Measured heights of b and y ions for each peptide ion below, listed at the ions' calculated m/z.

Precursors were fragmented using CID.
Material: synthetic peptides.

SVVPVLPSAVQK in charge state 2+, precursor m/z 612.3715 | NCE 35
1077.630|4 <b11>
1037.635|10 <y10>
949.572|8 <b10>
938.567|383 <y9>
850.503|2 <b9>
841.514|12 <y8>
779.466|1 <b8>
742.446|50 <y7>
692.434|1 <b7>
629.362|144 <y6>
595.381|77 <b6>
532.309|2 <y5>
519.321|291 <y10^2>
482.297|11 <b5>
469.787|1000 <y9^2>
445.277|1 <y4>
421.261|1 <y8^2>
383.229|5 <b4>
374.240|3 <y3>
371.727|3 <y7^2>
315.184|1 <y6^2>
286.176|89 <b3>
275.171|4 <y2>
187.108|27 <b2>

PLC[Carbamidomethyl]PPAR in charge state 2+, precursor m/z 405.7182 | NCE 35
713.376|76 <y6>
636.317|16 <b6>
600.292|1000 <y5>
565.280|3 <b5>
468.228|7 <b4>
440.262|863 <y4>
371.175|585 <b3>
357.192|37 <y6^2>
343.209|82 <y3>
300.650|196 <y5^2>
246.156|7 <y2>
220.634|4 <y4^2>
211.144|253 <b2>
175.119|16 <y1>

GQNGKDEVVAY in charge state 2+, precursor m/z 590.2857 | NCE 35
998.490|170 <b10>
994.484|66 <y9>
927.453|668 <b9>
880.441|22 <y8>
828.385|189 <b8>
823.420|10 <y7>
729.316|27 <b7>
695.325|5 <y6>
600.274|10 <b6>
499.749|1000 <b10^2>
497.746|9 <y9^2>
485.247|45 <b5>
464.230|299 <b9^2>
451.255|55 <y4>
440.724|5 <y8^2>
414.696|35 <b8^2>
412.213|4 <y7^2>
365.162|1 <b7^2>
357.152|8 <b4>
352.187|66 <y3>
300.130|20 <b3>
253.118|332 <y2>
243.127|2 <b5^2>
186.087|21 <b2>
182.081|116 <y1>

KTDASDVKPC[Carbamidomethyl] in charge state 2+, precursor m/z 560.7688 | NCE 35
992.435|267 <y9>
942.489|87 <b9>
891.388|258 <y8>
845.436|495 <b8>
776.361|1000 <y7>
717.341|223 <b7>
705.324|291 <y6>
618.292|448 <y5>
618.273|448 <b6>
503.265|638 <y4>
503.246|638 <b5>
496.721|263 <y9^2>
471.748|370 <b9^2>
446.197|109 <y8^2>
423.222|83 <b8^2>
416.214|73 <b4>
404.196|104 <y3>
388.684|53 <y7^2>
359.174|60 <b7^2>
353.165|35 <y6^2>
345.177|214 <b3>
276.101|565 <y2>
252.127|13 <b5^2>
230.150|66 <b2>
179.048|375 <y1>

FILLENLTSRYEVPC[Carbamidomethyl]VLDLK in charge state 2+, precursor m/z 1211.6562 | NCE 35
1935.984|42 <y16>
1935.004|43 <b16>
1835.936|16 <b15>
1806.942|18 <y15>
1692.899|12 <y14>
1675.905|14 <b14>
1579.815|591 <y13>
1578.853|1000 <b13>
1479.784|357 <b12>
1478.767|28 <y12>
1391.735|17 <y11>
1350.742|42 <b11>
1235.634|29 <y10>
1187.678|64 <b10>
1138.603|20 <b19^2>
1138.122|3 <y19^2>
1082.061|40 <b18^2>
1072.571|46 <y9>
1031.577|5 <b9>
1025.038|28 <y17^2>
1024.548|4 <b17^2>
968.496|16 <y16^2>
968.006|1 <b16^2>
944.545|42 <b8>
943.528|102 <y8>
918.472|8 <b15^2>
903.975|55 <y15^2>
846.953|12 <y14^2>
844.460|501 <y7>
843.497|14 <b7>
838.456|3 <b14^2>
790.411|1 <y13^2>
789.930|3 <b13^2>
747.407|15 <y6>
740.396|6 <b12^2>
730.413|10 <b6>
696.371|3 <y11^2>
618.321|1 <y10^2>
616.370|4 <b5>
594.343|4 <b10^2>
587.376|19 <y5>
488.308|36 <y4>
487.328|9 <b4>
375.224|12 <y3>
374.244|5 <b3>

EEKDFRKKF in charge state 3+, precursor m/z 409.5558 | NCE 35
933.479|1 <b7>
840.473|1 <y6>
649.283|1 <b5>
578.377|3 <y4>
549.309|1 <y8^2>
531.291|45 <b8^2>
502.214|99 <b4>
467.243|6 <b7^2>
422.276|1 <y3>
420.740|3 <y6^2>
387.187|4 <b3>
363.227|1000 <y5^2>
325.145|1 <b5^2>
294.181|4 <y2>
289.692|4 <y4^2>
259.092|1 <b2>
211.642|1 <y3^2>
194.097|1 <b3^2>
166.086|16 <y1>
147.594|1 <y2^2>

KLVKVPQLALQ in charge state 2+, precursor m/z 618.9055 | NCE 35
1108.709|160 <y10>
1090.735|317 <b10>
995.625|174 <y9>
977.651|351 <b9>
906.614|165 <b8>
896.556|129 <y8>
793.529|68 <b7>
768.461|149 <y7>
669.393|717 <y6>
665.471|13 <b6>
572.340|14 <y5>
568.418|610 <b5>
554.858|49 <y10^2>
545.871|1000 <b10^2>
498.316|3 <y9^2>
489.329|162 <b9^2>
469.350|120 <b4>
453.810|39 <b8^2>
444.282|31 <y4>
397.268|3 <b7^2>
341.255|104 <b3>
333.239|1 <b6^2>
331.198|29 <y3>
260.160|129 <y2>
242.186|26 <b2>

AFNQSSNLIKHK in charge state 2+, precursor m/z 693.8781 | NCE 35
1240.643|39 <b11>
1168.643|151 <y10>
1103.584|112 <b10>
1054.600|146 <y9>
975.489|319 <b9>
926.542|726 <y8>
862.405|199 <b8>
839.510|365 <y7>
752.478|107 <y6>
749.321|25 <b7>
658.359|280 <y11^2>
638.435|117 <y5>
635.278|53 <b6>
620.825|146 <b11^2>
584.825|1000 <y10^2>
552.296|11 <b10^2>
548.246|100 <b5>
527.804|93 <y9^2>
525.351|214 <y4>
463.775|13 <y8^2>
461.214|111 <b4>
420.259|10 <y7^2>
412.267|295 <y3>
333.156|76 <b3>
284.172|344 <y2>
219.113|45 <b2>

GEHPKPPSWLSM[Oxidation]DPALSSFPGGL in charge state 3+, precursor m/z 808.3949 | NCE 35
1759.847|3 <b16>
1593.762|1 <y15>
1575.726|1 <b14>
1478.673|33 <b13>
1407.682|7 <y14>
1363.646|2 <b12>
1294.598|23 <y13>
1207.566|13 <y12>
1183.578|4 <y22^2>
1129.579|43 <b10>
1119.057|77 <y21^2>
1118.031|149 <b21^2>
1089.520|30 <b20^2>
1060.531|45 <y11>
1050.527|40 <y20^2>
1016.495|51 <b9>
967.459|224 <b18^2>
945.504|130 <y10>
923.943|218 <b17^2>
880.427|614 <b16^2>
848.451|27 <y9>
830.416|33 <b8>
823.885|82 <b15^2>
788.367|57 <b14^2>
777.414|128 <y8>
743.383|135 <b7>
739.840|449 <b13^2>
682.327|63 <b12^2>
664.330|151 <y7>
646.331|39 <b6>
577.298|46 <y6>
565.293|56 <b10^2>
549.278|44 <b5>
508.751|15 <b9^2>
490.266|138 <y5>
421.183|13 <b4>
372.195|6 <b7^2>
343.198|1000 <y4>
324.130|27 <b3>
275.143|4 <b5^2>
246.145|18 <y3>

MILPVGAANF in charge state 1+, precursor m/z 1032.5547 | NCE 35
901.514|6 <y9>
867.476|544 <b9>
788.430|362 <y8>
753.433|204 <b8>
682.396|117 <b7>
675.346|1000 <y7>
611.359|101 <b6>
578.293|19 <y6>
554.337|72 <b5>
479.225|22 <y5>
455.269|20 <b4>
422.203|35 <y4>
358.216|11 <b3>
351.166|8 <y3>